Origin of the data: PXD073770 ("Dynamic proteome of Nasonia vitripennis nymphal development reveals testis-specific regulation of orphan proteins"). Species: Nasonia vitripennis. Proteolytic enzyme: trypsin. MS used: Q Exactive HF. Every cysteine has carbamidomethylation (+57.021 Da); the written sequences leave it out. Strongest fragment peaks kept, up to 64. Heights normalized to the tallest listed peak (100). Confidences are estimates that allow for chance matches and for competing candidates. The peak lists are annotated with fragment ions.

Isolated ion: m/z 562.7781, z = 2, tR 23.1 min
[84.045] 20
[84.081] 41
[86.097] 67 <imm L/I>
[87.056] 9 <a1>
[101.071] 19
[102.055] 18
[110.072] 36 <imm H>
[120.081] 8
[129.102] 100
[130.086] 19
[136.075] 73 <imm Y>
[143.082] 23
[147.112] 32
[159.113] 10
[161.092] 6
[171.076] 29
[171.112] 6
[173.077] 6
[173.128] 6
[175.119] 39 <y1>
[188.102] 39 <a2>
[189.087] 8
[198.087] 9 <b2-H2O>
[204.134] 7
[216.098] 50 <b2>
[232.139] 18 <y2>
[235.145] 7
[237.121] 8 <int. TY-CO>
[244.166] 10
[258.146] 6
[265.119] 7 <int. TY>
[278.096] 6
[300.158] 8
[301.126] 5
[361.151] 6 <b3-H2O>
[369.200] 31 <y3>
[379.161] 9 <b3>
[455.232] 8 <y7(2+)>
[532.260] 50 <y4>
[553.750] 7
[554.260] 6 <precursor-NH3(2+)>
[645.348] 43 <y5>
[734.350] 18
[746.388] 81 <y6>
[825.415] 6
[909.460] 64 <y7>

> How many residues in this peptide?
It contains 9 residues.

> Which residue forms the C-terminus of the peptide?
Arginine, i.e. R.

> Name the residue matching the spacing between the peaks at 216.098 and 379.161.
Difference 163.063, in line with tyrosine (Y) (residue mass 163.063).

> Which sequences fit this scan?
  NTYTLYHGR (very strong)

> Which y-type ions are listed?
y1, y2, y3, y4, y5, y6 and y7.